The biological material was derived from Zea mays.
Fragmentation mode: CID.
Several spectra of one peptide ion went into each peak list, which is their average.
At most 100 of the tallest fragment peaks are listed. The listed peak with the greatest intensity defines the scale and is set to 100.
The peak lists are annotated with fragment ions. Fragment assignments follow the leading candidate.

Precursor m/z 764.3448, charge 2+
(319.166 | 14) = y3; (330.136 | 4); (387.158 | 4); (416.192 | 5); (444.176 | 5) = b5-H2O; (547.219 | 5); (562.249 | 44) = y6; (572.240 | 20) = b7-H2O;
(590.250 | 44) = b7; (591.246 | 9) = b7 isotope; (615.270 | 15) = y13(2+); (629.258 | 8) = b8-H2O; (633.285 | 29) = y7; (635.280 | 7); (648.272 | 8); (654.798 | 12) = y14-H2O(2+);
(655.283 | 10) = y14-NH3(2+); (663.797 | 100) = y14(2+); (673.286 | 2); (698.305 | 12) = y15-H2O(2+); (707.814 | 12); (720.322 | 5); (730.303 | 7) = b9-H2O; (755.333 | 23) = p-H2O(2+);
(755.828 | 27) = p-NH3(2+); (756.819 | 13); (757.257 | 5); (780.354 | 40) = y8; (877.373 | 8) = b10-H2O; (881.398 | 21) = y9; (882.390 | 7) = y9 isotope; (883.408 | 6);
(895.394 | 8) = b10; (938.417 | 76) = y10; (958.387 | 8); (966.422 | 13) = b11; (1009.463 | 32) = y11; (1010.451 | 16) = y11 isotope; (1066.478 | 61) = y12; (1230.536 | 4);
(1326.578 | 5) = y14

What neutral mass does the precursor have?
Neutral mass = 2 × (m/z − 1.00728) = 1526.675 Da.

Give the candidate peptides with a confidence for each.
{"GGSPYGAGTFAGADGSR": "confident"}

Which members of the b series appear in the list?
b7, b10 and b11.